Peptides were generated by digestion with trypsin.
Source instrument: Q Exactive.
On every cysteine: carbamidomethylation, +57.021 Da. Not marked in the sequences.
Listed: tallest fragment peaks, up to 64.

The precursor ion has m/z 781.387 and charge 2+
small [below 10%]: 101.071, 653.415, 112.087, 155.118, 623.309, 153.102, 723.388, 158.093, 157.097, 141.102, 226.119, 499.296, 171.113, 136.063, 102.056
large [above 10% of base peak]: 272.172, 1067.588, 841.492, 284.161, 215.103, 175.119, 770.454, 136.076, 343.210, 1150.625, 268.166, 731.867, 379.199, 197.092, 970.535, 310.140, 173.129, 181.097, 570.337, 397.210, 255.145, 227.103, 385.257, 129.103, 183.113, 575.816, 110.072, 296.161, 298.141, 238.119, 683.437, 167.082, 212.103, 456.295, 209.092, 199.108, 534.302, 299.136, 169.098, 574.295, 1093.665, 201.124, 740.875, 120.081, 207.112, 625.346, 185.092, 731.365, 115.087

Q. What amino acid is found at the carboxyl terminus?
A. Arginine, i.e. R.

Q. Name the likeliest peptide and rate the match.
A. (+42.01)-ATVT(+79.97)PEASLNALPR
Match probability: 0.99

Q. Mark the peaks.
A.
| m/z | ion |
|---|---|
| 102.056 | immonium E |
| 112.087 | immonium R-17 |
| 158.093 | y(1)-17 |
| 173.129 | int TV-28 |
| 175.119 | y(1) |
| 183.113 | int TV-18 |
| 197.092 | b(2)-18 |
| 199.108 | int PE-28 |
| 201.124 | int TV |
| 209.092 | int PE-18 |
| 215.103 | b(2) |
| 227.103 | int PE |
| 255.145 | y(2)-17 |
| 272.172 | y(2) |
| 296.161 | b(3)-18 |
| 298.141 | int PEA |
| 385.257 | y(3) |
| 397.210 | b(4)-98 |
| 456.295 | y(4) |
| 534.302 | y(10)^2 |
| 570.337 | y(5) |
| 575.816 | y(11)-98^2 |
| 623.309 | b(6)-98 |
| 625.346 | y(12)-98^2 |
| 770.454 | y(7) |
| 841.492 | y(8) |
| 970.535 | y(9) |
| 1067.588 | y(10) |
| 1150.625 | y(11)-98 |

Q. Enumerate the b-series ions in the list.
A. b2.

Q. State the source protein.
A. Exoribonuclease phosphorolytic domain-containing protein (NCU03268, Q7SEG0), residues 2 to 15.

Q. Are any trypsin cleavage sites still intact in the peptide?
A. None present.

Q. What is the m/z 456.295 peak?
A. The peak at m/z 456.295 is y(4): the last 4 residues (ALPR), charge 1+.